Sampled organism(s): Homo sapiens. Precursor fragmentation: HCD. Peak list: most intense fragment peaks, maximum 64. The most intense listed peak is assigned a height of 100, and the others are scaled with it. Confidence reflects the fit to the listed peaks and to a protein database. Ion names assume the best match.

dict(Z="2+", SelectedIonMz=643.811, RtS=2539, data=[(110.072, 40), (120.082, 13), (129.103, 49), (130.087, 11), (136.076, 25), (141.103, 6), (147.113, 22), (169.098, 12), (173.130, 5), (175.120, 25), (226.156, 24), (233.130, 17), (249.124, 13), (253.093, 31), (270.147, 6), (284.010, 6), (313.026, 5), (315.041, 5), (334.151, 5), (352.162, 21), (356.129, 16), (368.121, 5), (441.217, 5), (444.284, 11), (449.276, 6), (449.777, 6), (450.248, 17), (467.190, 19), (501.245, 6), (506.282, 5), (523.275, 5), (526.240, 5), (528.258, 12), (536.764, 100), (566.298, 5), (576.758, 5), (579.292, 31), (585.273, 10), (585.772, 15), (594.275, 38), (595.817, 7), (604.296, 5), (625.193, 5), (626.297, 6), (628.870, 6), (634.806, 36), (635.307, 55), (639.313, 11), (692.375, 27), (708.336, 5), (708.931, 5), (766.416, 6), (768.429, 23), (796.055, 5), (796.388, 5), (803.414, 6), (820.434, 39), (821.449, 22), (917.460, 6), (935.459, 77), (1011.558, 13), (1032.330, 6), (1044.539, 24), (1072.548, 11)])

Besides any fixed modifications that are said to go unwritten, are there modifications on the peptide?
Nope.

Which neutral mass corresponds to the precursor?
The calculation (m/z − 1.00728) × 2 returns 1285.607 Da.

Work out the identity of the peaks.
* 175.12 = y1 +R
* 450.25 = y3 +QF
* 579.29 = y4 +E
* 692.38 = y5 +L
* 820.43 = y6 +Q
* 935.46 = y7 +D
* 536.76 = y8++ +H
* 594.28 = y9++ +D
* 352.16 = b3 +VDH
* 467.19 = b4 +D
* 708.34 = b6 +QL
* 803.41 = y6-NH3
* 585.27 = y9-H2O++
* 334.15 = b3-H2O
* 634.81 = parent-H2O++
* 253.09 = internal DH
* 368.12 = internal DHD
* 110.07 = Imm-H
* 120.08 = Imm-F
* 635.31 = parent-H2O++ isotope

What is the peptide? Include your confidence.
VDHDQLEQFR
Confidence: 0.99

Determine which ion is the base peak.
The ion at m/z 536.764 is y8++, corresponding to the last 8 residues (HDQLEQFR), charge 2+.

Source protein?
Carbonic anhydrase 5B, mitochondrial (CA5B, Q9Y2D0), residues 254 to 263.

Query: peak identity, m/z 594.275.
m/z 594.275 represents y9++, namely the last 9 residues (DHDQLEQFR), charge 2+.

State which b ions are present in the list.
b3, b4 and b6.